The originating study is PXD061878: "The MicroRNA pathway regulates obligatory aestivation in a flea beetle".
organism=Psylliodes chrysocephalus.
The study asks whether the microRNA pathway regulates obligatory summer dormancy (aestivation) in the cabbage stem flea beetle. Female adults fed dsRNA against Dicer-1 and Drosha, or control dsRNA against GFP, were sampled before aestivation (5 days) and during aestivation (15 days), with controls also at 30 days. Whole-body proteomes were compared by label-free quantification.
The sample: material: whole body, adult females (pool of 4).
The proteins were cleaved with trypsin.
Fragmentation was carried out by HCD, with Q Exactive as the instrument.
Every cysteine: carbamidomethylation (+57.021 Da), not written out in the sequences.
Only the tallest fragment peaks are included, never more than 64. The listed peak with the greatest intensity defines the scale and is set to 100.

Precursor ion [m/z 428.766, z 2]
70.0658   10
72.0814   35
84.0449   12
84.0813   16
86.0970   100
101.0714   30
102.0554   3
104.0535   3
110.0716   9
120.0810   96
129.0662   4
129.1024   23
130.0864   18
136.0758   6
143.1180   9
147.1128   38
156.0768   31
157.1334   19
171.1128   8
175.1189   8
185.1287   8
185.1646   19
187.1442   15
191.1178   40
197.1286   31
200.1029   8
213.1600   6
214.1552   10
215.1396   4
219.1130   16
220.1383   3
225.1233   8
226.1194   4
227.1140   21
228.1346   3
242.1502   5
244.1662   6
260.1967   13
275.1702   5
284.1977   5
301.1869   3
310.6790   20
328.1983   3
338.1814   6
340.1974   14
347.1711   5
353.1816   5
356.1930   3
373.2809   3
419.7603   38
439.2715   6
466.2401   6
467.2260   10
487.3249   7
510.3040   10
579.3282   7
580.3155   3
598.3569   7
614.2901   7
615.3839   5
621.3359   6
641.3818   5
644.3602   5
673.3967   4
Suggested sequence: QLQNLIK 98%
Monoisotopic mass: 855.5178 Da | Explained intensity: 42% | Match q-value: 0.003 | Observed mass: 855.517 Da | Order taken from the database: Q1-L2
Peaks accounted for: 147.1128 = y1, 260.1967 = y2, 373.2809 = y3, 487.3249 = y4, 244.1662 = y4++, 615.3839 = y5, 242.1502 = b2, 129.1024 = y1-H2O, 130.0864 = y1-NH3, 598.3569 = y5-NH3, 225.1233 = b2-NH3, 353.1816 = b3-NH3, 466.2401 = b4-H2O, 467.2260 = b4-NH3, 579.3282 = b5-H2O, 580.3155 = b5-NH3, 101.0714 = a1, 214.1552 = a2, 419.7603 = precursor-H2O++, 356.1930 = LQN internal, 84.0449 = Q-NH3 immonium, 84.0813 = K-NH3 immonium, 86.0970 = L/I immonium